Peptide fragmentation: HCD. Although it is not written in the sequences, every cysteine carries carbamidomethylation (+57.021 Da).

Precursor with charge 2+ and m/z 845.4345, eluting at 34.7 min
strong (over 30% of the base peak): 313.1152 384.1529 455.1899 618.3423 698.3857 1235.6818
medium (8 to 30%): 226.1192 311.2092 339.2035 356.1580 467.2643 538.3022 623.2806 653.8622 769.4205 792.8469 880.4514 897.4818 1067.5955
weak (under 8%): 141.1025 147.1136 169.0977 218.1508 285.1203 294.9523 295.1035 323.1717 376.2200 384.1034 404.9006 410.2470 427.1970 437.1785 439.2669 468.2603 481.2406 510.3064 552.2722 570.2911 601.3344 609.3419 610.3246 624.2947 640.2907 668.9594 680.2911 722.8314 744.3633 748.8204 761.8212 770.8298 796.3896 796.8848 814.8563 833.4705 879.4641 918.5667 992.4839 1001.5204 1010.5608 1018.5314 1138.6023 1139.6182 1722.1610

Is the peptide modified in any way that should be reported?
Yes. Modification list: cyclisation to pyroglutamate on the N-terminus.

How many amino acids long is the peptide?
A total of 19 residues.

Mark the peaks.
y1 = 147.1136; y2 = 218.1508; y4 = 376.2200; y6 = 601.3344; y7 = 698.3857; y8 = 769.4205; y9 = 897.4818; y10 = 1010.5608; y11 = 1067.5955; y13 = 1235.6818; y13++ = 618.3423; y14++ = 653.8622; b4 = 313.1152; b5 = 384.1529; b6 = 455.1899; b8 = 623.2806; b12 = 992.4839; y9-H2O = 879.4641; y9-NH3 = 880.4514; y13-H2O++ = 609.3419; b4-H2O = 295.1035; b6-H2O = 437.1785; a4 = 285.1203; a5 = 356.1580; a6 = 427.1970; int(AP-CO) = 141.1025; int(AP) = 169.0977; int(PQ) = 226.1192; int(PPQ) = 323.1717; int(PAGI) = 339.2035; int(PAGIQ) = 467.2643; int(PPQSA) = 481.2406; int(PAGIQA) = 538.3022

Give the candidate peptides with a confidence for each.
[-17.0265]-QGSGAAPAGIQAPPQSAAK
Assignment confidence: 99%

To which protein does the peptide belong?
Apoptosis-associated speck-like protein containing a CARD (PYCARD, Q9ULZ3), residues 91 to 109.

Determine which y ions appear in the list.
y1, y2, y4, y6, y7, y8, y9, y10, y11, y13 and y14.

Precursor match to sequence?
The calculated value is m/z 845.4314, and the resulting error is +3.7 ppm.